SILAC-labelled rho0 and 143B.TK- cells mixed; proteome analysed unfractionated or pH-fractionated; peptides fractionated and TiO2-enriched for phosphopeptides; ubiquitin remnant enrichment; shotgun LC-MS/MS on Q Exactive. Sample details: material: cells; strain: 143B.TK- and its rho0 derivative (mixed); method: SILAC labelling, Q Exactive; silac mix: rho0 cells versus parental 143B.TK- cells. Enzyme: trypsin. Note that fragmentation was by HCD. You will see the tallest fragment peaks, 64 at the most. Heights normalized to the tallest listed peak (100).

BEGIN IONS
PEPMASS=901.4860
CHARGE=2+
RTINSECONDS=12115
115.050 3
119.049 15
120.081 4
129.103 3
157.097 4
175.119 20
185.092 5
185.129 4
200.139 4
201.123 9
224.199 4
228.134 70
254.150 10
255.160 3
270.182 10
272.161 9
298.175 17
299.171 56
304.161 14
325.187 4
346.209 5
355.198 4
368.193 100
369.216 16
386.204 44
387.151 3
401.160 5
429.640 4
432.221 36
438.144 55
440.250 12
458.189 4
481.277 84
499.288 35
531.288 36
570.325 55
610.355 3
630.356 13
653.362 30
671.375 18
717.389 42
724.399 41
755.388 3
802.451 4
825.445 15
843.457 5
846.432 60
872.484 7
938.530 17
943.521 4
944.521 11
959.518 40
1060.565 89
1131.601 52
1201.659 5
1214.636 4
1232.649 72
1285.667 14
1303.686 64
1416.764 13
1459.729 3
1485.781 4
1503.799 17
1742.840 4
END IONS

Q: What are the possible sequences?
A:
- [Carbamyl]-ALASLATATLESVVQER, probability 99%

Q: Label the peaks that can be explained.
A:
368.19	b4-H2O
1060.57	y9
481.28	b5-H2O
1232.65	y11
228.13	b2
1303.69	y12
846.43	y7
299.17	b3
570.33	b6
1131.60	y10
386.20	b4
717.39	y6
724.40	b8-H2O
959.52	y8
432.22	y3
531.29	y4
499.29	b5
653.36	b7-H2O
175.12	y1
671.38	b7
1503.80	y14
938.53	b10-H2O
825.45	b9-H2O
304.16	y2
1285.67	y12-H2O
630.36	y5
1416.76	y13
254.15	internal LAS-H2O
272.16	internal LAS
201.12	internal SL
843.46	b9
185.13	internal LA
200.14	a2
1485.78	y14-H2O
1214.64	y11-H2O
115.05	b1